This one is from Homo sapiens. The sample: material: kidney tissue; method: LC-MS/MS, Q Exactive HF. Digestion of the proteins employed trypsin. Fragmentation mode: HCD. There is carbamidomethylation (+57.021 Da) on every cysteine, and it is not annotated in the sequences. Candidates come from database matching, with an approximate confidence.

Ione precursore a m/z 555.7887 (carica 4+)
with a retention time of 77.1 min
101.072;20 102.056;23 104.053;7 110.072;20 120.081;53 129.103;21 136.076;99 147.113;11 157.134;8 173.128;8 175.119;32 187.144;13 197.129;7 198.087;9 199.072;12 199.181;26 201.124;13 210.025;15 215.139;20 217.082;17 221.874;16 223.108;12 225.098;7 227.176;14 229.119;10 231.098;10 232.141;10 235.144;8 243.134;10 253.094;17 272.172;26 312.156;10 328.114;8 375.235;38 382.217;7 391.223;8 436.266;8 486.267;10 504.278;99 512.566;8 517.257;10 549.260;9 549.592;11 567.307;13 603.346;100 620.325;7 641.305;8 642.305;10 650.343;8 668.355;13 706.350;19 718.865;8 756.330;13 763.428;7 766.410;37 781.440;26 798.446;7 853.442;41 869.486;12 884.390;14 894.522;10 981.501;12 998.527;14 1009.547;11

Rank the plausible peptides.
KHVAMTLLDTEQSYVESLR
Match confidence: 99%

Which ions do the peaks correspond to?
[(175.119, "y1"), (375.235, "y3"), (504.278, "y4"), (603.346, "y5"), (766.410, "y6"), (853.442, "y7"), (981.501, "y8"), (436.266, "b4"), (567.307, "b5"), (668.355, "b6"), (781.440, "b7"), (391.223, "b7++"), (894.522, "b8"), (1009.547, "b9"), (620.325, "b11++"), (486.267, "y4-H2O"), (650.343, "b6-H2O"), (763.428, "b7-H2O"), (382.217, "b7-H2O++"), (718.865, "b13-H2O++"), (173.128, "internal SL-CO"), (187.144, "internal TL-CO"), (197.129, "internal TL-H2O"), (199.072, "internal DT-H2O"), (199.181, "internal LL-CO"), (201.124, "internal SL"), (215.139, "internal TL"), (217.082, "internal DT"), (227.176, "internal LL"), (229.119, "internal LD"), (231.098, "internal TE"), (101.072, "immonium Q"), (102.056, "immonium E"), (104.053, "immonium M"), (110.072, "immonium H"), (136.076, "immonium Y")]

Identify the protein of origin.
Rho guanine nucleotide exchange factor 17 (ARHGEF17, Q96PE2), residues 1068 to 1086.